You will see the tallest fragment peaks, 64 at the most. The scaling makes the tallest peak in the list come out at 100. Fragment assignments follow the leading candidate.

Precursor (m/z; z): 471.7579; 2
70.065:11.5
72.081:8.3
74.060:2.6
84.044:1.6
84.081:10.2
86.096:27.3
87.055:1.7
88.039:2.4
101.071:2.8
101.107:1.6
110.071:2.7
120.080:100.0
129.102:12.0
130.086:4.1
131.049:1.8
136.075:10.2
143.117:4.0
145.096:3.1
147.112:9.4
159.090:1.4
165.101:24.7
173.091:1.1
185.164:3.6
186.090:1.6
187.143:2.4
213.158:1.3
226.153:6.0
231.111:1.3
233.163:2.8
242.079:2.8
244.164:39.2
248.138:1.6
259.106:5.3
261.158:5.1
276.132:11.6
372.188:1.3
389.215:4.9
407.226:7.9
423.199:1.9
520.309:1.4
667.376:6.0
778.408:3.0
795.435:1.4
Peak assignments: 147.112 -> y1 +K, 244.164 -> y2 +P, 407.226 -> y3 +Y, 520.309 -> y4 +L, 667.376 -> y5 +F, 795.435 -> y6 +Q, 276.132 -> b2 +FQ, 423.199 -> b3 +F, 129.102 -> y1-H2O, 130.086 -> y1-NH3, 226.153 -> y2-H2O, 389.215 -> y3-H2O, 778.408 -> y6-NH3, 259.106 -> b2-NH3, 248.138 -> a2, 233.163 -> int FL-CO, 261.158 -> int FL, 70.065 -> imm. P, 84.044 -> imm. Q-NH3, 84.081 -> imm. K-NH3, 86.096 -> imm. L/I, 101.071 -> imm. Q, 101.107 -> imm. K, 120.080 -> imm. F, 136.075 -> imm. Y
Putative peptide: FQFLYPK (0.99)
Molecular formula: C49H67N9O10
Precursor mass error: +0.2 ppm
Intensity explained: 81%
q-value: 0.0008
Precursor neutral mass: 941.501 Da

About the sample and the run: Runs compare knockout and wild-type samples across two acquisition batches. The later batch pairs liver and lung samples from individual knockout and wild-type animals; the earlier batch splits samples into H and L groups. The sample: material: liver. Proteins were proteolysed with trypsin. The data were collected using HCD fragmentation.